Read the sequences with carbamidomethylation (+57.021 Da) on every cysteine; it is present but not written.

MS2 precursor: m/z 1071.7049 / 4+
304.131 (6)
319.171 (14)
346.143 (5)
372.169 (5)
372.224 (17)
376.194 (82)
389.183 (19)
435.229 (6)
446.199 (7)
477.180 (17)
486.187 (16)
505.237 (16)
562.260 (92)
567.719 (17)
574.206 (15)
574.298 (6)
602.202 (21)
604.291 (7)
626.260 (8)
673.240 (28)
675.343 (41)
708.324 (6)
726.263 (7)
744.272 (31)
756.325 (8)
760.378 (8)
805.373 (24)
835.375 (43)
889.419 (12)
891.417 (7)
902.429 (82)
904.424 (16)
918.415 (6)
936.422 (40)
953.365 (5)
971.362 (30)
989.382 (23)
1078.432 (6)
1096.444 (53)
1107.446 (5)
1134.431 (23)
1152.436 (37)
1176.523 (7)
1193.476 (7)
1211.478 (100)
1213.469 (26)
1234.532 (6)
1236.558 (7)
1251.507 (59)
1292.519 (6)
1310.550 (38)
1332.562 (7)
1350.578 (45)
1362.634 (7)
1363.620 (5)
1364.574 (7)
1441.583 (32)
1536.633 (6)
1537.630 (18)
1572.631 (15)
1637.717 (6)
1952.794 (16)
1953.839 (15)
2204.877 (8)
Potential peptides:
- (ac)-CFDHAAGTSYVVGETWEKPYQGWMMVDCTCLGEGSGR | 99%
PTMs: acetylation on the N-terminus; Formula: C184H267N49O60S5; Calculated mass: 4282.7951 Da; Precursor error: -1.1 ppm; From protein: Fibronectin (FN1, P02751); Protein positions: 186-222; Taxon: Homo sapiens; Neutral mass: 4282.790 Da; Residues whose order the peaks leave open: C1-H4, G7-S9, G13-E14, W16-E17, K18-W23, S35-R37
Matched peaks:
y3 319.17
int MVD 346.14
int QGW 372.17
y4 376.19
int PYQ 389.18
int MMVD 477.18
b9-H2O++ 486.19
y5 505.24
y6 562.26
b10-H2O++ 567.72
a4 574.21
b4 602.20
b11++ 626.26
b5 673.24
y7 675.34
b6-H2O 726.26
b6 744.27
y8 835.38
y9-H2O 918.42
y9 936.42
b9-H2O 971.36
b9 989.38
y10-H2O 1078.43
y10 1096.44
b10-H2O 1134.43
b10 1152.44
y11-H2O 1193.48
y11 1211.48
b11 1251.51
y12-H2O 1292.52
y12 1310.55
b12-H2O 1332.56
b12 1350.58
y13 1441.58
b14 1536.63
y14 1572.63
b15 1637.72
b17 1952.79

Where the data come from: The sample was prepared from Homo sapiens. The study profiles the proteome of extracellular vesicles (exosomes) released by four Merkel cell carcinoma cell lines, to find vesicle proteins shared across lines and linked to motility, metastasis and tumour progression. Vesicles from each cell line were analysed in a single initial run and in two further triplicate series. Sample conditions: health: Merkel cell carcinoma; material: extracellular vesicles (exosomes) from cell culture; strain: MCC13. The protein sample was treated with trypsin for digestion. Frag. method: HCD.